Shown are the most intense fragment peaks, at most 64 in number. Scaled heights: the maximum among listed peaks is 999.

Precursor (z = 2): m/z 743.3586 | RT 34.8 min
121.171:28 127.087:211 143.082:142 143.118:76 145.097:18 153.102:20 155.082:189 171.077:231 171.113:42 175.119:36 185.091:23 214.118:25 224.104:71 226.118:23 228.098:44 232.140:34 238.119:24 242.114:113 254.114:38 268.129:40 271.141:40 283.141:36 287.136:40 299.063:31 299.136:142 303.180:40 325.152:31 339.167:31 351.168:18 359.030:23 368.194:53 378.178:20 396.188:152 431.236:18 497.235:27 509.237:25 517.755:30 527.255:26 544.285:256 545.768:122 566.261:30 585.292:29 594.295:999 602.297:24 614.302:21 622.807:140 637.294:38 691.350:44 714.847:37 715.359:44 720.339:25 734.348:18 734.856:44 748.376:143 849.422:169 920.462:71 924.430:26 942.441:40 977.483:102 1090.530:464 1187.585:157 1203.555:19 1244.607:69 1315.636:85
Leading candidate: GP(ox)AGPP(ox)GATGFP(ox)GAAGR (probable, 90%)
PTMs: oxidation on P2, oxidation on P6 and oxidation on P12 | Chemical formula: C63H96N20O22 | Calculated mass: 1484.7008 Da | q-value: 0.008 | Neutral mass: 1484.703 Da | Residues whose order the peaks leave open: G13-A14
Matched peaks: 175.119: y1, 232.140: y2, 303.180: y3, 431.236: y5, 544.285: y6, 691.350: y7, 748.376: y8, 849.422: y9, 920.462: y10, 977.483: y11, 1090.530: y12, 545.768: y12(2+), 1187.585: y13, 594.295: y13(2+), 1244.607: y14, 622.807: y14(2+), 1315.636: y15, 714.847: y16(2+), 171.077: b2, 242.114: b3, 299.136: b4, 396.188: b5, 509.237: b6, 566.261: b7, 637.294: b8, 942.441: b11, 527.255: y6-17, 585.292: y13-18(2+), 224.104: b3-18, 378.178: b5-18, 720.339: b9-18, 924.430: b11-18, 143.082: a2, 214.118: a3, 271.141: a4, 368.194: a5, 734.348: precursor-18(2+), 127.087: int GP-28, 155.082: int GP, 185.091: int P(ox)A, 226.118: int AGP, 268.129: int GPP(ox), 287.136: int GATG, 325.152: int GPP(ox)G, 339.167: int P(ox)AGP, 497.235: int PP(ox)GATG

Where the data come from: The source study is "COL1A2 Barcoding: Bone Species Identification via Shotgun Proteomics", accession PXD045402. Experimental condition: material: bone; organism: Xiphias gladius (swordfish); extract: EDTA-decalcified, heat-gelatinized collagen, trypsin digest. Enzymatic digestion was performed using trypsin. Acquired on Q Exactive with HCD.